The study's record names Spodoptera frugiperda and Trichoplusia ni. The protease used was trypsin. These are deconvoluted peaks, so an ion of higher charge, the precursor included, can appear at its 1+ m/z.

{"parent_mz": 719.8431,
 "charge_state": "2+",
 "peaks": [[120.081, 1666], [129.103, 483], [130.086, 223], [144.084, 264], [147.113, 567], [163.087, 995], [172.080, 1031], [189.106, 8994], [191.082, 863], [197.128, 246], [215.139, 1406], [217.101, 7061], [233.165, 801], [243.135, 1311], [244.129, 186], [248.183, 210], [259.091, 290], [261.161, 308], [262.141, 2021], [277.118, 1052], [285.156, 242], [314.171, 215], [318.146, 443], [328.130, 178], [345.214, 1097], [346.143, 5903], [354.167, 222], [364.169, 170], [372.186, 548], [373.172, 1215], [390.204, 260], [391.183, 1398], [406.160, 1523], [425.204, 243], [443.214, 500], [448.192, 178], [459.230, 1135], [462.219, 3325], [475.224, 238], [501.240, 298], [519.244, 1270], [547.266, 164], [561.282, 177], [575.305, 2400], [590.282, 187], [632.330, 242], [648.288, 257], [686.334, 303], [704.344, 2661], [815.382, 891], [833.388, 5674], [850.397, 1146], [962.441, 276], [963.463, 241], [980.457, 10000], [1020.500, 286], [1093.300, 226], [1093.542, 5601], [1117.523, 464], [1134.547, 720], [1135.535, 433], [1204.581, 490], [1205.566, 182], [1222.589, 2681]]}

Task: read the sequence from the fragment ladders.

Charge 2+ and m/z 719.8431 put the neutral mass of the precursor at 1437.672 Da.

Beginning at water plus a proton (19.018), read the y ions from the C-terminus:
y1 147.113: +128.095 = K
y2 262.141: +115.028 = D
y3 391.183: +129.042 = E
y4 462.219: +71.036 = A
y5 575.305: +113.086 = L/I
y6 704.344: +129.039 = E
y7 833.388: +129.044 = E
y8 980.457: +147.069 = F
y9 1093.542: +113.085 = L/I
y10 1222.589: +129.047 = E
Subtracting the last y ion from MH+: 216.09 = possibly D + T, or E + S

The b series goes from the N-terminus, and its starting value is a proton (1.007):
b2 217.101: +216.094 = possibly D + T, or E + S
b3 346.143: +129.042 = E
b4 459.230: +113.087 = L/I

Together the steps give <216.094>ELFEELAEDK, with each open stretch written as its mass. Leu and Ile weigh the same, so both are written L.

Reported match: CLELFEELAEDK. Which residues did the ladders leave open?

CL accounts for the 216.094 gap (calc. 216.093).
Total: 1437.670 Da calculated, 1437.672 Da from the precursor.

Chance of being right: 0.99
Marked peaks:
147.113,y1
262.141,y2
391.183,y3
462.219,y4
575.305,y5
704.344,y6
833.388,y7
980.457,y8
1093.542,y9
1222.589,y10
217.101,b2
346.143,b3
459.230,b4
129.103,y1-H2O
130.086,y1-NH3
244.129,y2-H2O
373.172,y3-H2O
686.334,y6-H2O
815.382,y7-H2O
962.441,y8-H2O
1204.581,y10-H2O
1205.566,y10-NH3
328.130,b3-H2O
189.106,a2
318.146,a3
215.139,internal LE-CO
233.165,internal LF-CO
243.135,internal LE
259.091,internal EE
261.161,internal LF
277.118,internal FE
314.171,internal ELA
390.204,internal ELF
406.160,internal FEE
443.214,internal EELA
519.244,internal ELFE
120.081,Imm-F